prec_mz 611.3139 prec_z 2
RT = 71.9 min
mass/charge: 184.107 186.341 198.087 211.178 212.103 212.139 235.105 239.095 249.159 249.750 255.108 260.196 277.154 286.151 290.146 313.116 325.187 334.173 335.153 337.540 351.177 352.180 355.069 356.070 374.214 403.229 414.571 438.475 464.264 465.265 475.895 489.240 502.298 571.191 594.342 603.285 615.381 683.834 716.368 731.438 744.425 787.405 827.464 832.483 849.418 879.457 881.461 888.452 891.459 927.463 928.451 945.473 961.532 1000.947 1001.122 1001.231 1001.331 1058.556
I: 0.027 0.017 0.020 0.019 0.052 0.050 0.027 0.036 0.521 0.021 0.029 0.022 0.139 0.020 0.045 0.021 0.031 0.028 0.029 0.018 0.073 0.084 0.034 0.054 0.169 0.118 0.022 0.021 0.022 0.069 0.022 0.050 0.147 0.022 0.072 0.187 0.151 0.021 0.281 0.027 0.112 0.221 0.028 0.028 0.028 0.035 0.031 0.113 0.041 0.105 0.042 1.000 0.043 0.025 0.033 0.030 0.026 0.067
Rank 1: YLGTALNDAQR
Est. probability: 0.90
Not ruled out: none
Modifications: none
Formula: C52H84N16O18
Calculated monoisotopic mass: 1220.6149 Da
Share of listed intensity explained: 61%
Bonds covered: 8 of 10
Measured neutral mass: 1220.613 Da
What each peak is:
249.159	a2
277.154	b2
286.151	y2-NH3
334.173	b3
374.214	y3
489.240	y4
603.285	y5
716.368	y6
787.405	y7
888.452	y8
927.463	y9-H2O
928.451	y9-NH3
945.473	y9
1058.556	y10
Probable co-eluting peptide: GTGNM(ox)ELVLDR, 2+, precursor 610.80. Ions: y2 290.146, y3 403.229, y4 502.298, y5 615.381, y6 744.425, y7 891.459

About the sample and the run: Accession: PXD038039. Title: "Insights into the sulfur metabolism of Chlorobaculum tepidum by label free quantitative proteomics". The sample was sourced from Chlorobaculum tepidum TLS. Sample conditions: material: whole cell lysate; time: 20 hours post incubation. Digestion of the proteins employed trypsin. Frag. method: HCD.